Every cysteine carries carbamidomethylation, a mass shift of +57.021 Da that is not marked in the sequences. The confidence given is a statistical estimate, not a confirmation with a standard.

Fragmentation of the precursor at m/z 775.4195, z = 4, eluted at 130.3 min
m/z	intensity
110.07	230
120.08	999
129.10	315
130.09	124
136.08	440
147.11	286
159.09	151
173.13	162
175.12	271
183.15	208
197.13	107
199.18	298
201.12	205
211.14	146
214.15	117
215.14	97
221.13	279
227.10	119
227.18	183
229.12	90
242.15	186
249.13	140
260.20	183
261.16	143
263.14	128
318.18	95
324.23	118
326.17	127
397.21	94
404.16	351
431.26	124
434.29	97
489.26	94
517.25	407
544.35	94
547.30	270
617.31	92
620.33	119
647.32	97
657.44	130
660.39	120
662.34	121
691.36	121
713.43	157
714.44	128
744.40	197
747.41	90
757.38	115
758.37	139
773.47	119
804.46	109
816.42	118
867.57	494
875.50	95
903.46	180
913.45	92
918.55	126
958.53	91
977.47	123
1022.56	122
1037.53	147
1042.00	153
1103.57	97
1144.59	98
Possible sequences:
#1 LLESKEELDSLMTDETIANVPILILGNK [0.90]
Modified residues: none | Molecular formula: C136H232N32O47S | Backbone bonds with an ion: 9 of 27 | Protein match: Small COPII coat GTPase SAR1B (Sar1b, Q9CQC9) | Residues: 108-135 | Observed mass: 3097.649 Da | Order not fixed by the main ion series: E3-S10, L11-V20, P21-I22
Labelled peaks:
110.07	230	none
120.08	999	none
129.10	315	y1-H2O+
130.09	124	y1-NH3+
136.08	440	none
147.11	286	y1+
159.09	151	none
173.13	162	none
175.12	271	none
183.15	208	none
197.13	107	none
199.18	298	a2+
201.12	205	none
211.14	146	none
214.15	117	none
215.14	97	none
221.13	279	none
227.10	119	none
227.18	183	b2+
229.12	90	none
242.15	186	none
249.13	140	none
260.20	183	none
261.16	143	y2+
263.14	128	none
318.18	95	y3+
324.23	118	internal PIL
326.17	127	none
397.21	94	none
404.16	351	none
431.26	124	y4+
434.29	97	y8++
489.26	94	none
517.25	407	none
544.35	94	y5+
547.30	270	none
617.31	92	none
620.33	119	b11-H2O++
647.32	97	none
657.44	130	y6+
660.39	120	none
662.34	121	none
691.36	121	none
713.43	157	none
714.44	128	none
744.40	197	none
747.41	90	none
757.38	115	none
758.37	139	none
773.47	119	none
804.46	109	none
816.42	118	none
867.57	494	y8+
875.50	95	none
903.46	180	none
913.45	92	none
918.55	126	none
958.53	91	none
977.47	123	none
1022.56	122	none
1037.53	147	none
1042.00	153	none
1103.57	97	none
1144.59	98	b10+

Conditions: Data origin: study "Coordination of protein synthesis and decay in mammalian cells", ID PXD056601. The sample under study is from Mus musculus. The proteins underwent trypsin digestion. Precursors were fragmented using HCD; instrument: Orbitrap Exploris 480.